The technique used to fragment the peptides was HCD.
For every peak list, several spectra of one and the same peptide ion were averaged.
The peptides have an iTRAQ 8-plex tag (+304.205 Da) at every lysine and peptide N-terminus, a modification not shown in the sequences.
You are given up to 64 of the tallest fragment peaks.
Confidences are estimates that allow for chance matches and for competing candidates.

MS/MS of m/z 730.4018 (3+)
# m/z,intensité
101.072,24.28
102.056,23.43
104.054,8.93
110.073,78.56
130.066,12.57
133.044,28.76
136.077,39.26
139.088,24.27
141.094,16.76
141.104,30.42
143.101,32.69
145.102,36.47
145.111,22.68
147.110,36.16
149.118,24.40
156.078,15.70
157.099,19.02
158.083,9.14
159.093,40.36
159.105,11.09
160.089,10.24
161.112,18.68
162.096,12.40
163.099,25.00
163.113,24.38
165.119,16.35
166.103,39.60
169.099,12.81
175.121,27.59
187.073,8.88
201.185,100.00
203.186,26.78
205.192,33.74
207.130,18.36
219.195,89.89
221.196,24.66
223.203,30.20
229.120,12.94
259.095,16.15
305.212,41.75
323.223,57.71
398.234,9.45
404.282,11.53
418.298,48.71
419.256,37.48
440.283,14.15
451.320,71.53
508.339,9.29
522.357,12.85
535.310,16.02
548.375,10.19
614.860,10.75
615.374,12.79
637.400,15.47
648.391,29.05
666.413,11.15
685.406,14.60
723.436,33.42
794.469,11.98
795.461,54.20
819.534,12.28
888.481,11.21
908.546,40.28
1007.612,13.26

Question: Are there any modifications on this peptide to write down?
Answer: Nope.

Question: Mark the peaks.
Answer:
451.32	y1 +K
522.36	y2 +A
666.41	y4 +GS
723.44	y5 +G
794.47	y6 +A
535.31	b2 +TE
648.39	b3 +L
795.46	b4 +F
908.55	b5 +L
1007.61	b6 +V
102.06	imm E
305.21	tag ion

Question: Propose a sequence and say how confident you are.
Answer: TELFLVEGDSAGGSAK (confidence 0.99)

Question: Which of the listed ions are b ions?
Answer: b2, b3, b4, b5 and b6.

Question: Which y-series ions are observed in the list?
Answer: y1, y2, y4, y5 and y6.

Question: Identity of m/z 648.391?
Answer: Peak at m/z 648.391, assigned b3: the first 3 residues (TEL), charge 1+.